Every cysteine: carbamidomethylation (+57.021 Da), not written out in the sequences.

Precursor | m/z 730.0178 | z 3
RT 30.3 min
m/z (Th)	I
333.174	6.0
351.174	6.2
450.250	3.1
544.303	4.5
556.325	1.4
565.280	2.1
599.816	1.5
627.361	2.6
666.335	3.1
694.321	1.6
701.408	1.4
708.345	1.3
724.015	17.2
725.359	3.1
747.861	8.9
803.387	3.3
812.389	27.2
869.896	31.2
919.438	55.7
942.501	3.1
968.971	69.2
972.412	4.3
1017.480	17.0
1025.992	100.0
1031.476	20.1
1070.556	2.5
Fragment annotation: 544.303 y9^2+, 666.335 y11^2+ +DE, 747.861 y12^2+ +Y, 812.389 y13^2+ +E, 869.896 y14^2+ +D, 919.438 y15^2+ +V, 968.971 y16^2+ +V, 1025.992 y17^2+ +N, 351.174 b3 +HNV, 450.250 b4 +V, 565.280 b5 +D, 694.321 b6 +E, 972.412 b8 +YD, 556.325 y4-NH3, 627.361 y5-NH3, 942.501 y8-NH3, 1070.556 y9-NH3, 599.816 y10-H2O^2+, 803.387 y13-H2O^2+, 1017.480 y17-NH3^2+, 333.174 b3-H2O, 724.015 p-H2O^3+
Shortlist:
1. HNVVDEYDEQSEVAERLR: 0.99
Modifications: none
Theoretical neutral mass: 2187.0192 Da
Precursor error: +5.6 ppm
Backbone bonds with an ion: 9 of 17
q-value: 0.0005
Order not shown by the fragments: Q10-R18

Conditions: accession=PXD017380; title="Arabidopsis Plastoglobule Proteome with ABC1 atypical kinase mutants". In terms of species, the sample is from Arabidopsis thaliana. enzyme=trypsin. Mass spectrometer: Q Exactive.